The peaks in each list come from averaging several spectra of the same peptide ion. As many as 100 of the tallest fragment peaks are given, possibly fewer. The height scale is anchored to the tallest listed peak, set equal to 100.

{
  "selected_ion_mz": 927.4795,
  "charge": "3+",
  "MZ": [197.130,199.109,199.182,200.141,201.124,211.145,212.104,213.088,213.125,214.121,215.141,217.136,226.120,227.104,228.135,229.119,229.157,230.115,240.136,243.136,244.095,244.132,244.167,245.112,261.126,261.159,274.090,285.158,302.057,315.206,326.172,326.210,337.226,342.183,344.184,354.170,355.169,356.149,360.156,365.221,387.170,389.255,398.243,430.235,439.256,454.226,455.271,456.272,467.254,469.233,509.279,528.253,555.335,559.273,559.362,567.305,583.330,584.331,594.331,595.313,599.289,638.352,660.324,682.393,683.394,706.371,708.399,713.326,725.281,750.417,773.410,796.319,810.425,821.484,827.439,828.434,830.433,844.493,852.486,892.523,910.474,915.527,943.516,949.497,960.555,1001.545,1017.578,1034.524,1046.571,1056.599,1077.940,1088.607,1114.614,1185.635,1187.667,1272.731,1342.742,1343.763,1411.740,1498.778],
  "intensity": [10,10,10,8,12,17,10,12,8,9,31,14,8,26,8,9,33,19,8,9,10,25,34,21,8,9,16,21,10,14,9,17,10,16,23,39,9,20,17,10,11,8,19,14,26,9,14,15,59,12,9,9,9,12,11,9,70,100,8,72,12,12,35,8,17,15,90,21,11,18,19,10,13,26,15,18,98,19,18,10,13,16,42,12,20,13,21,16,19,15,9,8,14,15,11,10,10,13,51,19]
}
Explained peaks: [(244.17, "y2 +PK"), (315.21, "y3 +A"), (430.24, "y4 +D"), (559.27, "y5 +E"), (660.32, "y6 +T"), (773.41, "y7 +I"), (830.43, "y8 +G"), (943.52, "y9 +L"), (1056.60, "y10 +L"), (1185.64, "y11 +E"), (1411.74, "y13 +PE"), (706.37, "y13^2"), (1498.78, "y14 +S"), (354.17, "b3 +Q(-17.03)EL"), (467.25, "b4 +L"), (595.31, "b5 +Q"), (708.40, "b6 +L"), (821.48, "b7 +I"), (892.52, "b8 +A"), (213.09, "a2"), (326.17, "a3"), (439.26, "a4"), (197.13, "int IT-H2O"), (199.11, "int PE-CO"), (215.14, "int IT"), (227.10, "int PE"), (243.14, "int EL"), (244.10, "int GEG"), (344.18, "int ITE"), (356.15, "int PEE"), (469.23, "int PEEL"), (355.17, "b3 iso1")]
Peptide: Q(-17.03)ELLQLIAGEGFSPEELLGITEDAPK [0.99]
Formula: C125H198N28O43
Explained intensity: 46%
Cleavages seen: 18 of 25
Residues whose order the peaks leave open: Q1-L3, G9-F12, P14-E15, P25-K26

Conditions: Material from Escherichia coli was analysed. The fragments were produced by HCD.